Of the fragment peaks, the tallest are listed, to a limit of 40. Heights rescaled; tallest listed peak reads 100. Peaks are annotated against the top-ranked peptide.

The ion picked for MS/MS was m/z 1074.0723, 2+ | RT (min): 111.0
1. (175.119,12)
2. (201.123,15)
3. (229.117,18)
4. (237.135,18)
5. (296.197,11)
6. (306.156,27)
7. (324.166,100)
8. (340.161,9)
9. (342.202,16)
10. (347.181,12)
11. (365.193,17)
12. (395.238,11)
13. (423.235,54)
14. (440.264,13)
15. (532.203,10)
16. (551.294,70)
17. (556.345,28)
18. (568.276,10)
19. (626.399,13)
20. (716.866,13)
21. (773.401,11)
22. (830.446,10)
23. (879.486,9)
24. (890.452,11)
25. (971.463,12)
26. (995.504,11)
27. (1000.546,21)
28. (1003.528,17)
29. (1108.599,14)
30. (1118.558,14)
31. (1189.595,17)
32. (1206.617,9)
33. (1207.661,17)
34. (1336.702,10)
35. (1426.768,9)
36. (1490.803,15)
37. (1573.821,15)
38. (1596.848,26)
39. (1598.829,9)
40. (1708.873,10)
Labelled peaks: y7 at 830.446, y15 at 1596.848, b3 +SVH at 324.166, b4 +V at 423.235, b5 +Q at 551.294, b9 at 890.452, b10 +I at 1003.528, b11 +D at 1118.558, b12 +A at 1189.595, b14++ +KD at 716.866, b15++ +L at 773.401, b17++ +LV at 879.486, b19++ +EL at 1000.546, b3-H2O at 306.156, a4 at 395.238, internal ID-CO at 201.123, internal ID at 229.117, internal VH at 237.135, internal QPGG at 340.161, internal DLL at 342.202, internal HVQ at 365.193, internal PGGQID at 568.276
Possible sequences:
1) SVHVQPGGQIDAKDLLVELE: confident, 99%
Precursor mass error: +1.4 ppm
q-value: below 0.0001
Protein's organism: Ruegeria pomeroyi
Precursor neutral mass: 2146.130 Da

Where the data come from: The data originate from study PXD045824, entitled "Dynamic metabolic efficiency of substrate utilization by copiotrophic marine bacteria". The study's record names Alteromonas macleodii and Ruegeria pomeroyi DSS-3. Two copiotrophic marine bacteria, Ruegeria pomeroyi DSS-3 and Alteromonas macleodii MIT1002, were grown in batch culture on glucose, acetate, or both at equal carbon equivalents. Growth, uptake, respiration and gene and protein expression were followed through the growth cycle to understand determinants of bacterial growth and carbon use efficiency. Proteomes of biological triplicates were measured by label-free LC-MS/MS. The sample: strain: DSS-3; material: cells; medium: glucose + acetate. Digest: trypsin. The measurements were made on Orbitrap Fusion.